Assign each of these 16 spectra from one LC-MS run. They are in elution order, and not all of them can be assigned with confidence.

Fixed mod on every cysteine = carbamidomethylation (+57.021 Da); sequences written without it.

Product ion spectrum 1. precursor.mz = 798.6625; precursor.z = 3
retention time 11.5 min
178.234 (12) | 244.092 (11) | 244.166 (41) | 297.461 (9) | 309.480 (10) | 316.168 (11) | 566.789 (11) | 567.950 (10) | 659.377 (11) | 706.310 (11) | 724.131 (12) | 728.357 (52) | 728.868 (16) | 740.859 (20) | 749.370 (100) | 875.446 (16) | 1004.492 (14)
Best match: MSEKETSS[Phospho]GEDQESESKAEPK as its M+1 isotope
Match confidence: low
Competing matches: MSEKETS[Phospho]SGEDQESESKAEPK as its M+1 isotope (low); MS[Phospho]EKETSSGEDQESESKAEPK as its M+1 isotope (very low)
Protein's organism: Mus musculus
Identified fragments (best match):
244.166 → y2+
659.377 → y6+
706.310 → b6+
875.446 → y8+
1004.492 → y9+

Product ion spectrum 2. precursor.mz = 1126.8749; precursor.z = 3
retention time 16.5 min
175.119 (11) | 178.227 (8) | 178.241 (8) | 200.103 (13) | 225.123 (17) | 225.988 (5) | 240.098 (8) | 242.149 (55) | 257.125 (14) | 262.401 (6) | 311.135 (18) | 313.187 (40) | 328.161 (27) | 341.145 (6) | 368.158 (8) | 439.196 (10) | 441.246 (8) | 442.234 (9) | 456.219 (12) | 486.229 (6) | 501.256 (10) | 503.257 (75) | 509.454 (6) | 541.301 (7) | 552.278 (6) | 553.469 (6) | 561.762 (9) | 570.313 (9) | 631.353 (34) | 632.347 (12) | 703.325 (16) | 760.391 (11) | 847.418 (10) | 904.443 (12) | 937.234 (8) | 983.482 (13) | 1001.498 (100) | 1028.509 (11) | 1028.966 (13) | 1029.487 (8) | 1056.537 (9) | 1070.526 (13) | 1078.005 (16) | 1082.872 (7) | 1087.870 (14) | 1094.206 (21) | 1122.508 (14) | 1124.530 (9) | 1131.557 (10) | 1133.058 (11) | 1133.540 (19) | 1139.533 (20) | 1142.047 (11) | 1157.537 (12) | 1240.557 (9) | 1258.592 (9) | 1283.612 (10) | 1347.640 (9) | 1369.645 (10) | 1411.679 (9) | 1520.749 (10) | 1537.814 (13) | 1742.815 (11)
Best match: IQAQQQATKPSKEVSGPNETSS[Phospho]PGSEKPSGSR as its M+1 isotope
Match confidence: high
Protein's organism: Mus musculus
Identified fragments:
175.119 → y1+
200.103 → int. QA
225.123 → b2-NH3+
242.149 → b2+
257.125 → int. QQ
313.187 → b3+
328.161 → int. QAQ
341.145 → int. PNE
441.246 → b4+
456.219 → int. QAQQ
486.229 → y5-NH3+
501.256 → y10++
503.257 → y5+
541.301 → int. PSKEV
552.278 → b5-NH3+
631.353 → y6+
760.391 → y7+
847.418 → y8+
904.443 → y9+
983.482 → y10-H2O+
1001.498 → y10+
1070.526 → y11-H3PO4+
1142.047 → y23-H3PO4++
1157.537 → y12-H3PO4+
1258.592 → y13-H3PO4+
1537.814 → b14+
1742.815 → y18-H3PO4+

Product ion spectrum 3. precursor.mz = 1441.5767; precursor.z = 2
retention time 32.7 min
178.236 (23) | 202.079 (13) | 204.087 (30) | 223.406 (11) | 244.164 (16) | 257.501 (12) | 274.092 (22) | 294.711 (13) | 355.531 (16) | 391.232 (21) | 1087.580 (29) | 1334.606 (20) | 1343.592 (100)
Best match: GAAEEADS[Phospho]EDS[Phospho]DAEEKPVKQEDFPK as its M+1 isotope
Match confidence: low
Identified fragments:
244.164 → y2+
391.232 → y3+
1087.580 → y9+

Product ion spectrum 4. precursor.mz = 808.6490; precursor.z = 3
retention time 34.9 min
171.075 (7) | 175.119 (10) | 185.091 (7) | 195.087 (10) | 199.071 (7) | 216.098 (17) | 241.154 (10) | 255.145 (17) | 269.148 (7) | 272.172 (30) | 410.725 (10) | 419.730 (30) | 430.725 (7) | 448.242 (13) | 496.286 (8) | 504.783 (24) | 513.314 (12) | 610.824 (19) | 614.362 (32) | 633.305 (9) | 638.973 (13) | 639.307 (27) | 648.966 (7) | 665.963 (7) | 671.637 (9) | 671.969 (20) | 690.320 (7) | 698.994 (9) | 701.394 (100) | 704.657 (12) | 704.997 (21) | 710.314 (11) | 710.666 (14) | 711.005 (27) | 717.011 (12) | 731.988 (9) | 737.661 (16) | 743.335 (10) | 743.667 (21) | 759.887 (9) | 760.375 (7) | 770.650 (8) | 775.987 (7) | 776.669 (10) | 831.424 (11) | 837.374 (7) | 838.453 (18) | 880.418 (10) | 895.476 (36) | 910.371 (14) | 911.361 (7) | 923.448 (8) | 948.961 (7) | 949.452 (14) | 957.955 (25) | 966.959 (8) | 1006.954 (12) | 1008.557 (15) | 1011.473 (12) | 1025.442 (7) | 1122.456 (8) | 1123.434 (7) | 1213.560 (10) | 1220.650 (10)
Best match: TNS[Phospho]S[Phospho]DSERS[Phospho]PDLGHSTQIPR
Match confidence: moderate
Competing matches: TNS[Phospho]S[Phospho]DS[Phospho]ERSPDLGHSTQIPR (very low)
Protein's organism: Mus musculus
Identified fragments (best match):
175.119 → y1+
195.087 → int. GH
199.071 → b2-NH3+
216.098 → b2+
255.145 → y2-NH3+
272.172 → y2+
410.725 → y7-H2O++
419.730 → y7++
448.242 → y8++
496.286 → y4-NH3+
504.783 → y9++
513.314 → y4+
610.824 → y11++
614.362 → y5+
701.394 → y6+
775.987 → parent-H3PO4+++
831.424 → y15-H3PO4++
838.453 → y7+
880.418 → y15++
895.476 → y8+
1008.557 → y9+

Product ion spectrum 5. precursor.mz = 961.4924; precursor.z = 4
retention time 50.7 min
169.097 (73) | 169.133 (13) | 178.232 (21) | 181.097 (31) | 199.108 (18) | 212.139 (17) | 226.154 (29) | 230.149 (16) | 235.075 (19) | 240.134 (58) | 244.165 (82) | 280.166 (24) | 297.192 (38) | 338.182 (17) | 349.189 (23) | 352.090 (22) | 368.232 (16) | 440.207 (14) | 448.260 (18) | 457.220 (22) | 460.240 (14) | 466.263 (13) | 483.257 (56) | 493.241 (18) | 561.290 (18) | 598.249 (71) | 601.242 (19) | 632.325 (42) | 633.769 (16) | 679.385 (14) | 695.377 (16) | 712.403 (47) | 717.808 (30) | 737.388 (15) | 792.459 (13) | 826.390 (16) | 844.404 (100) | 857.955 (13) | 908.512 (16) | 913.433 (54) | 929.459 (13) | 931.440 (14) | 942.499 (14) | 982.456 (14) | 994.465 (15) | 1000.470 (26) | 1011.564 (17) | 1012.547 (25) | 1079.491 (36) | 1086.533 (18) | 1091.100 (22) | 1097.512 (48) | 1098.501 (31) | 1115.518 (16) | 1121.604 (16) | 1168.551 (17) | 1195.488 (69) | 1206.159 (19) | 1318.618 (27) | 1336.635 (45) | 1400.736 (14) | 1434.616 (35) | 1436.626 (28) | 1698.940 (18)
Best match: KTPAKADPVLLNNHSNLKPAPTVPAAPSS[Phospho]PDATSEPK as its M+2 isotope
Match confidence: low
Competing matches: KTPAKADPVLLN[Deamidated]NHSNLKPAPTVPAAPS[Phospho]SPDATSEPK as its M+1 isotope (very low); KTPAKADPVLLNN[Deamidated]HSNLKPAPTVPAAPS[Phospho]SPDATSEPK as its M+1 isotope (very low); KTPAKADPVLLNNHSNLKPAPTVPAAPS[Phospho]SPDATSEPK as its M+2 isotope (very low)
Identified fragments (best match):
169.097 → int. PA
181.097 → int. TP-H2O
199.108 → int. TP
212.139 → b2-H2O+
226.154 → y2-H2O+
230.149 → b2+
240.134 → int. PAA
244.165 → y2+
297.192 → int. PAK
352.090 → int. PSS[Phospho]
368.232 → int. PAKA
457.220 → y9-H3PO4++
460.240 → y4+
466.263 → int. PAPTV
483.257 → int. PAKAD
561.290 → y5+
598.249 → y11++
601.242 → int. PDATSE
632.325 → y6+
633.769 → y12++
695.377 → b7-NH3+
712.403 → b7+
717.808 → y14++
826.390 → y8-H2O+
844.404 → y8+
908.512 → b9+
913.433 → y9-H3PO4+
1000.470 → y10-H3PO4+
1011.564 → b19-NH3++
1097.512 → y11-H3PO4+
1168.551 → y12-H3PO4+
1195.488 → y11+
1336.635 → y14-H3PO4+
1434.616 → y14+

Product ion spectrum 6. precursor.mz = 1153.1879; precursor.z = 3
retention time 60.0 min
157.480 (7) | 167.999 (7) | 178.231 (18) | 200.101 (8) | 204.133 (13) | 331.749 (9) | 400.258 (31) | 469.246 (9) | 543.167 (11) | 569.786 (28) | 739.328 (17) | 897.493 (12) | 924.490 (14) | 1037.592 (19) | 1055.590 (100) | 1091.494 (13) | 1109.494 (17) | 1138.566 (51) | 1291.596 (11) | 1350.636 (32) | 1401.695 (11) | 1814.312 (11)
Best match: DGSGENLAAS[Phospho]QERLPSDGELPDPGPCAQQPVGK as its M+1 isotope
Match confidence: very low
Competing matches: DGSGENLAASQERLPS[Phospho]DGELPDPGPCAQQPVGK as its M+1 isotope (very low); DGS[Phospho]GENLAASQERLPSDGELPDPGPCAQQPVGK as its M+1 isotope (very low)
Identified fragments (best match):
204.133 → y2+
400.258 → y4+
543.167 → b6-NH3+
569.786 → y11++
1138.566 → y11+
1350.636 → y13+

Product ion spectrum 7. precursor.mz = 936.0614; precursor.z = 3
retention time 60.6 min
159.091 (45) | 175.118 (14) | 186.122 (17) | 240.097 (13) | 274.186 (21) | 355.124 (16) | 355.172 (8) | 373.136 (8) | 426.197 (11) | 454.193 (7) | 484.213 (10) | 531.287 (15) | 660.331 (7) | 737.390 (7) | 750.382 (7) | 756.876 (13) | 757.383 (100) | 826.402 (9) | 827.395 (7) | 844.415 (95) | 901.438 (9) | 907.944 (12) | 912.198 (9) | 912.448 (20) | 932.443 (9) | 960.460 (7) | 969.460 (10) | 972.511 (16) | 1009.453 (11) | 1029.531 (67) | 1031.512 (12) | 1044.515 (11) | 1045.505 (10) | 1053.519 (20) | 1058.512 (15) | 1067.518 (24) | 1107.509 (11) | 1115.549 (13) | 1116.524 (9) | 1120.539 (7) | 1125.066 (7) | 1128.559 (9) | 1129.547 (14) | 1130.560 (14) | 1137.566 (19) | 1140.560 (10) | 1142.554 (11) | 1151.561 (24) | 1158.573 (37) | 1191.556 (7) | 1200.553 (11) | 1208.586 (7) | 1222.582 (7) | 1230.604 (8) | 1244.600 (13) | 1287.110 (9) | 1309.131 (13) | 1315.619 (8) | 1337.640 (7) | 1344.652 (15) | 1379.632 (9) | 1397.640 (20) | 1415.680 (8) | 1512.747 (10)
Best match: ET[Phospho]S[Phospho]PT[Phospho]RGEPVPAWEGKSPEQEVR
Match confidence: moderate
Identified fragments:
159.091 → W immonium
175.118 → y1+
186.122 → int. GK
274.186 → y2+
531.287 → y4+
660.331 → y5+
756.876 → y13++
757.383 → y6+
826.402 → y7-H2O+
827.395 → y7-NH3+
844.415 → y7+
972.511 → y8+
1029.531 → y9+
1107.509 → y19-H2O++
1116.524 → y19++
1140.560 → y10-H2O+
1158.573 → y10+
1344.652 → y11+
1415.680 → y12+
1512.747 → y13+

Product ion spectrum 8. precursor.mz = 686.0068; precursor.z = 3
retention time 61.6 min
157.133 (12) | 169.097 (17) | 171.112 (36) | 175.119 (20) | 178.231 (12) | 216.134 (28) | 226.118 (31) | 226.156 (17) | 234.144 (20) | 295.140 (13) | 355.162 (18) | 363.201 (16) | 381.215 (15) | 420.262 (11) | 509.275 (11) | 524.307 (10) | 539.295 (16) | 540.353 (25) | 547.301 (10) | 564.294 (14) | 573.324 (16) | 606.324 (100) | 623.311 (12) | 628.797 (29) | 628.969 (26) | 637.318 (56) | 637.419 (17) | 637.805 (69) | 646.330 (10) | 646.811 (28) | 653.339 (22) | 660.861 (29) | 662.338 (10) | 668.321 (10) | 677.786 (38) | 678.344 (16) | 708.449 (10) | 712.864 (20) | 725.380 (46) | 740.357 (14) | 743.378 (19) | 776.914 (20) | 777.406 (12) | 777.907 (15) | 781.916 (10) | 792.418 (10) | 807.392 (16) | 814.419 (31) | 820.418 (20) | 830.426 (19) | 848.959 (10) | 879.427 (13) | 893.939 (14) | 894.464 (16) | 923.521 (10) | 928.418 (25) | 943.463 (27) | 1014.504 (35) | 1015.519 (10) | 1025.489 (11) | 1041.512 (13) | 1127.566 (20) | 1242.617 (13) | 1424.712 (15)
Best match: AVFSKS[Phospho]LDIAEAHPQFSK as its M+1 isotope
Match confidence: very high
Protein's organism: Mus musculus
Identified fragments:
171.112 → b2+
216.134 → y2-H2O+
226.118 → int. PQ
234.144 → y2+
363.201 → y3-H2O+
381.215 → y3+
509.275 → y4+
564.294 → y10++
606.324 → y5+
628.969 → y16+++
678.344 → y12++
712.864 → y13-H3PO4++
725.380 → y6-H2O+
743.378 → y6+
776.914 → y14-H3PO4++
814.419 → y7+
820.418 → y15-H3PO4++
830.426 → b8-H3PO4+
928.418 → b8+
943.463 → y8+
1014.504 → y9+
1041.512 → b9+
1127.566 → y10+
1242.617 → y11+
1424.712 → y13-H3PO4+

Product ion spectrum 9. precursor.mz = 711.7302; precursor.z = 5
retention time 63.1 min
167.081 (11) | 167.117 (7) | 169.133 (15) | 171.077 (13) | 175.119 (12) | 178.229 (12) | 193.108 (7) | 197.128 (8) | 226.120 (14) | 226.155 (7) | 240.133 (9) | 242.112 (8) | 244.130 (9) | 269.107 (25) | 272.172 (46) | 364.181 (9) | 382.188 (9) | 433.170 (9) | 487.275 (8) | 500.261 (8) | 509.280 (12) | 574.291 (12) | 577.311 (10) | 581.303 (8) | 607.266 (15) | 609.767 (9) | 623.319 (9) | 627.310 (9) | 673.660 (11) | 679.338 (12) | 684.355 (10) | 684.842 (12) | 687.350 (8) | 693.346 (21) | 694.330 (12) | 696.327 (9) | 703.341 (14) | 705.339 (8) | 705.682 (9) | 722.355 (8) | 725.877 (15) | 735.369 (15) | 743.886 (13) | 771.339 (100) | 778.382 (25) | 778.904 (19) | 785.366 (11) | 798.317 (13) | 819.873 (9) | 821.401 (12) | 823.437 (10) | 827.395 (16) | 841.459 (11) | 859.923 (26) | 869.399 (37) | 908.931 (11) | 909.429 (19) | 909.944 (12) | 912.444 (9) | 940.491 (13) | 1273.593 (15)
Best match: HMLGEDDYTRPPEPVYSTVN[Deamidated]KLCDKPAS[Phospho]PR as its M+1 isotope
Match confidence: high
Protein's organism: Mus musculus
Identified fragments:
169.133 → int. PV-CO
175.119 → y1+
197.128 → int. PV
226.155 → int. KP
244.130 → int. N[Deamidated]K
269.107 → b2+
272.172 → y2+
364.181 → b3-H2O+
382.188 → b3+
509.280 → y5-H3PO4+
577.311 → y10-H3PO4++
607.266 → y5+
609.767 → b10++
684.355 → y12-H3PO4++
735.369 → y6+
771.339 → b13++
798.317 → b7+
819.873 → b14++
827.395 → y14++
859.923 → y15-H3PO4++
869.399 → b15++
908.931 → y15++
909.429 → y15++ isotope
912.444 → y8-H3PO4+

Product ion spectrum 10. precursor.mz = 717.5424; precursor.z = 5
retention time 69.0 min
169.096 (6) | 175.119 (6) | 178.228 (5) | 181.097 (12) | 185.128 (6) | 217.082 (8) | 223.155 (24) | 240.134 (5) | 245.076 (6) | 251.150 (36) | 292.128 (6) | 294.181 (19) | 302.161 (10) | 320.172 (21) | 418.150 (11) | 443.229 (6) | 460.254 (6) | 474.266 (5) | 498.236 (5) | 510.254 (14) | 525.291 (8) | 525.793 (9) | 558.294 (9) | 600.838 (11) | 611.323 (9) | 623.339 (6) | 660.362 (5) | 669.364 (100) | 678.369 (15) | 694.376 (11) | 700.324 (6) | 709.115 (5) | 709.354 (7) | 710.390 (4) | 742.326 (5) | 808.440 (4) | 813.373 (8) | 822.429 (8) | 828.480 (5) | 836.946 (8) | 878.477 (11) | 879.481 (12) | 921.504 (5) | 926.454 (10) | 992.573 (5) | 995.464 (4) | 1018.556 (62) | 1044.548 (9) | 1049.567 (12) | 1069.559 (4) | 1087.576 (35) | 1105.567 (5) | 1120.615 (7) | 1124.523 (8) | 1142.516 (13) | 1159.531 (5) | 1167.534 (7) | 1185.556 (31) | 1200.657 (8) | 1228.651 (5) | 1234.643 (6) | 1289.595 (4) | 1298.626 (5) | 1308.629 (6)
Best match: YQDEDT[Phospho]PPLEHSPAHLPNQVNAPELVHVAER as its M+1 isotope
Match confidence: low
Competing matches: YQDEDTPPLEHS[Phospho]PAHLPNQVNAPELVHVAER as its M+1 isotope (low)
Protein's organism: Mus musculus
Identified fragments (best match):
175.119 → y1+
292.128 → b2+
474.266 → y4+
525.291 → y9++
525.793 → y9++ isotope
558.294 → y15+++
611.323 → y5+
710.390 → y6+
836.946 → y15++
1049.567 → y9+
1120.615 → y10+
1234.643 → y11+

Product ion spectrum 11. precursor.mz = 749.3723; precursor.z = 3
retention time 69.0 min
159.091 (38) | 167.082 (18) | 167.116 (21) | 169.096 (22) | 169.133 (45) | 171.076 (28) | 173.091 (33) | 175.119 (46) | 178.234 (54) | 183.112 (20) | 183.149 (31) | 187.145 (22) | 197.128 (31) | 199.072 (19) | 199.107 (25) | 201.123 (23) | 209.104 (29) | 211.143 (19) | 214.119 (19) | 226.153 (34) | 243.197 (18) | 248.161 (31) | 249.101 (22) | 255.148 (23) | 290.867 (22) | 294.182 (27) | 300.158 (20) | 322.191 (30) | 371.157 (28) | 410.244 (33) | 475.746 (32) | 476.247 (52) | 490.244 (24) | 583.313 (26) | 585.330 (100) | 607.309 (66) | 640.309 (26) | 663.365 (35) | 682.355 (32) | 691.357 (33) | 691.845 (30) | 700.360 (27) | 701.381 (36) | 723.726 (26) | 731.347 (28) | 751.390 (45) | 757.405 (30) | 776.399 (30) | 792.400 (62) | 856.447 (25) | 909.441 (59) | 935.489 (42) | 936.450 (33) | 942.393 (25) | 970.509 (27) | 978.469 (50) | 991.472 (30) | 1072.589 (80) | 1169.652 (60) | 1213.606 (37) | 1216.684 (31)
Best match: AHLSNS[Phospho]VTWPPVNVGSATVTK as its M+1 isotope
Match confidence: low
Competing matches: AHLS[Phospho]NSVTWPPVNVGSATVTK as its M+1 isotope (low)
Protein's organism: Mus musculus
Identified fragments (best match):
159.091 → W immonium
209.104 → b2+
248.161 → y2+
294.182 → int. PPV
322.191 → b3+
585.330 → y12++
663.365 → y7+
691.357 → b7-H3PO4+
792.400 → b8-H3PO4+
978.469 → b9-H3PO4+
1072.589 → y11+
1169.652 → y12+

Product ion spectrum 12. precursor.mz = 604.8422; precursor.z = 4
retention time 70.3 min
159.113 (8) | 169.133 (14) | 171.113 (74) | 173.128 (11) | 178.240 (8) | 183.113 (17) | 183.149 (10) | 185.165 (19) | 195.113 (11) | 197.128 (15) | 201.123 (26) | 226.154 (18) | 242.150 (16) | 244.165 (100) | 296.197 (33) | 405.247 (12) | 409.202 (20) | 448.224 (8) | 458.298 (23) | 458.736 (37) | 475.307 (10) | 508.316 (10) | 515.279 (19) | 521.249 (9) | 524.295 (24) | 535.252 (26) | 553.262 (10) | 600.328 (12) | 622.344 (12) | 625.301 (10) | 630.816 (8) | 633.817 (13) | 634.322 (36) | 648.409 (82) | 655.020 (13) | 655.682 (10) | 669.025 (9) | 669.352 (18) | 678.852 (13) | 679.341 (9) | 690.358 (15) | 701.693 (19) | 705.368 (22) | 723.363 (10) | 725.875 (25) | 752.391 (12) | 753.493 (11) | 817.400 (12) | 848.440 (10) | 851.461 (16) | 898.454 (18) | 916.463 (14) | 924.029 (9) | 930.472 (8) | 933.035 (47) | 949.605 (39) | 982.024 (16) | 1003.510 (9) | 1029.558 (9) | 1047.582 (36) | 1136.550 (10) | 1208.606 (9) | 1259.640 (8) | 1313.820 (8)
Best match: AVAVLPTTHN[Deamidated]HKVPVLIS[Phospho]PTLK
Match confidence: high
Protein's organism: Mus musculus
Identified fragments:
171.113 → b2+
242.150 → b3+
296.197 → int. VPV
458.298 → y4+
475.307 → y9-H3PO4++
524.295 → y9++
625.301 → y5+
655.020 → y17+++
753.493 → y7-H3PO4+
851.461 → y7+
933.035 → y17-H3PO4++
949.605 → y9-H3PO4+
982.024 → y17++
1047.582 → y9+
1313.820 → y12-H3PO4+

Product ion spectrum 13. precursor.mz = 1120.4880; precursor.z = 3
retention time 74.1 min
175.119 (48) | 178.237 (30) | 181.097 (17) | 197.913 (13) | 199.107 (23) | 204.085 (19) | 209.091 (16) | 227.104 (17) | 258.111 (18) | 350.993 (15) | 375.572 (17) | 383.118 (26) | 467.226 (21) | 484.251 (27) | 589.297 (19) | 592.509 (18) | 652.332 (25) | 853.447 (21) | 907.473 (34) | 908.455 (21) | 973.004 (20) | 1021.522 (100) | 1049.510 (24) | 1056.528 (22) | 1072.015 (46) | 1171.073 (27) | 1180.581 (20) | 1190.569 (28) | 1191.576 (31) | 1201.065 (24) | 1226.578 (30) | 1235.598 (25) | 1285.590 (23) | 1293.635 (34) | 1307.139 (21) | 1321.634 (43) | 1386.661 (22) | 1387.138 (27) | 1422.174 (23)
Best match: ESDSAEGDETES[Phospho]PEQLVREPWGPTPAPPDR as its M+1 isotope
Match confidence: moderate
Competing matches: ESDSAEGDET[Phospho]ESPEQLVREPWGPTPAPPDR as its M+1 isotope (very low)
Identified fragments (best match):
175.119 → y1+
258.111 → int. AEG
467.226 → y4-NH3+
484.251 → y4+
652.332 → y6+
907.473 → y9+
973.004 → y17++
1021.522 → y18++
1171.073 → y21-H3PO4++
1235.598 → y22-H3PO4++
1321.634 → y24-H3PO4++

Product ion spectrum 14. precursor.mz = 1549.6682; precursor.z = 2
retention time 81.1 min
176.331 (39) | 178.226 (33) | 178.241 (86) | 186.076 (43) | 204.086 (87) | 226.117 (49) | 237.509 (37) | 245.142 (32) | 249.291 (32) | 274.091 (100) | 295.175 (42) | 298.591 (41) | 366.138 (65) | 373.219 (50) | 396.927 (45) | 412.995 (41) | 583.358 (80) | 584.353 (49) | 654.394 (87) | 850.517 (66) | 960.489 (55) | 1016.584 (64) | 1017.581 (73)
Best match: EMAPQSQPQEELEMGS[Phospho]MPS[Phospho]PVAPLPTR as its M+1 isotope
Match confidence: low
Competing matches: EMAPQS[Phospho]QPQEELEMGSMPS[Phospho]PVAPLPTR as its M+1 isotope (very low)
Identified fragments (best match):
373.219 → y3+
583.358 → y5+
654.394 → y6+
850.517 → y8+
1016.584 → y10-H3PO4+
1017.581 → y10-H3PO4+ isotope

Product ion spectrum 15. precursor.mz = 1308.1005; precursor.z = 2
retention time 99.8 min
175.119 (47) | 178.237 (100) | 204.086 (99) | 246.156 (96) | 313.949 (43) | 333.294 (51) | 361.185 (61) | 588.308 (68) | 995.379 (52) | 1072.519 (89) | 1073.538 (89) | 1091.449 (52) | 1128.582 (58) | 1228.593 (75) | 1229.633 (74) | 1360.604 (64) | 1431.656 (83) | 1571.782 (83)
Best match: IYDDDFFQNLDGVAN[Deamidated]ALDNIDAR
Match confidence: moderate
Competing matches: IYDDDFFQNLDGVANALDN[Deamidated]IDAR (very low)
Identified fragments (best match):
175.119 → y1+
246.156 → y2+
361.185 → y3+
588.308 → y5+
1073.538 → y10+
1229.633 → y12+
1571.782 → y15+

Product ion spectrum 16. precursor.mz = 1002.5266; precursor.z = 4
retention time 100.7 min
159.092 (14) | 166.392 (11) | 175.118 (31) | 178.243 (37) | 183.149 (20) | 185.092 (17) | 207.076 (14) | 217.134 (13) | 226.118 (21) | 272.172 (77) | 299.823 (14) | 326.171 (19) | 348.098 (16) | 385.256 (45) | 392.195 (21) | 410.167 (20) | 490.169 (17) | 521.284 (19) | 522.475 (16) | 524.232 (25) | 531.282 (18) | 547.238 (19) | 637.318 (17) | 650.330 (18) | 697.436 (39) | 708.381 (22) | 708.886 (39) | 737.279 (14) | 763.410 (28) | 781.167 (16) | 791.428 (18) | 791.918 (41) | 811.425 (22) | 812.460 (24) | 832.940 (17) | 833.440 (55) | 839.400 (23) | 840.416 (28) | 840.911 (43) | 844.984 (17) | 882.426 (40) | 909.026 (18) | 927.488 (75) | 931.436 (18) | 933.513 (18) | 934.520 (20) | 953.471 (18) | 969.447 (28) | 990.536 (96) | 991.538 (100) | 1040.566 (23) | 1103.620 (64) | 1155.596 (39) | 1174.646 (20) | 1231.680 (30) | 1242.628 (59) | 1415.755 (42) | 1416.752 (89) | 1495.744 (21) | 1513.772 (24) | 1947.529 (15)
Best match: S[Phospho]APVLIHTSKPFLPDIVLTPLSDELSDIDDAQILPR as its M+1 isotope
Match confidence: very low
Competing matches: SAPVLIHTS[Phospho]KPFLPDIVLTPLSDELSDIDDAQILPR as its M+1 isotope (very low); SAPVLIHT[Phospho]SKPFLPDIVLTPLSDELSDIDDAQILPR as its M+1 isotope (very low); SAPVLIHTSKPFLPDIVLT[Phospho]PLSDELSDIDDAQILPR as its M+1 isotope (very low)
Protein's organism: Mus musculus
Identified fragments (best match):
175.118 → y1+
272.172 → y2+
326.171 → int. LPD
385.256 → y3+
697.436 → y6+
812.460 → y7+
927.488 → y8+
1040.566 → y9+
1155.596 → y10+
1242.628 → y11+

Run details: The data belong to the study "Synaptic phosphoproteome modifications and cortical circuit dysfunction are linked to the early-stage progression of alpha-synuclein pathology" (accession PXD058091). The sample was prepared from Mus musculus. Experimental condition: strain: C57; material: sensorimotor cortex homogenate; treatment: alpha-synuclein preformed fibrils; time: 3 months post-injection; extract: phosphopeptide enrichment (PolyMAC). The peptides come from proteins digested with trypsin. Fragment spectra were generated by HCD and measured on Orbitrap Fusion Lumos.